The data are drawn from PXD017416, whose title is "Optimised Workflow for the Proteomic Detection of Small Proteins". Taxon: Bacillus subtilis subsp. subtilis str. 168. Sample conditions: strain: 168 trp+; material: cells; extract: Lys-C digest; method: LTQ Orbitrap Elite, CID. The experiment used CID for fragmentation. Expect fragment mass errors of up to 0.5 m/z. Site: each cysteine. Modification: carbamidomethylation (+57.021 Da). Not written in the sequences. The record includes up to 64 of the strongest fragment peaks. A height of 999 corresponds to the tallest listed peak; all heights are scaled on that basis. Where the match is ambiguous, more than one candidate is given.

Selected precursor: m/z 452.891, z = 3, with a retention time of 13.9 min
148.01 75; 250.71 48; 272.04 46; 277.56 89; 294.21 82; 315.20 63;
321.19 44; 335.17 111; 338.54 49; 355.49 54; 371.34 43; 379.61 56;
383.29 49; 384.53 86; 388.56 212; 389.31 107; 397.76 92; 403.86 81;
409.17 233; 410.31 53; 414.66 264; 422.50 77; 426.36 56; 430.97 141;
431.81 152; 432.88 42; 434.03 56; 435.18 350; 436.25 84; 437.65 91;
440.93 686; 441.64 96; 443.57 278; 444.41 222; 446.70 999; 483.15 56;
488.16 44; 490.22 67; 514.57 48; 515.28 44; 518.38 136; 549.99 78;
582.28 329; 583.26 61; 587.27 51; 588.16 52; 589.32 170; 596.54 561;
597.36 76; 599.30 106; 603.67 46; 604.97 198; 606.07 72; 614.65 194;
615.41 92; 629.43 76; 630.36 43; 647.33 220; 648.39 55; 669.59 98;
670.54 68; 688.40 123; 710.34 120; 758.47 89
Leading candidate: DRYFQEENKK (almost certain, 99%)
Formula: C59H89N17O20 | Calculated monoisotopic mass: 1355.6470 Da | Backbone bonds with an ion: 5 of 9 | From protein: Inosine-5'-monophosphate dehydrogenase (guaB, P21879) | Position in protein: 403-412 | Precursor neutral mass: 1355.651 Da | Stretches of unproven order: R2-Y3, E7-K10
Peak assignments: 388.56: y(6)++, 414.66: y(9)+++, 435.18: b(3)+, 436.25: b(3)+ iso1, 518.38: y(4)+, 582.28: b(4)+, 583.26: b(4)+ iso1, 647.33: y(5)+, 648.39: y(5)+ iso1, 710.34: b(5)+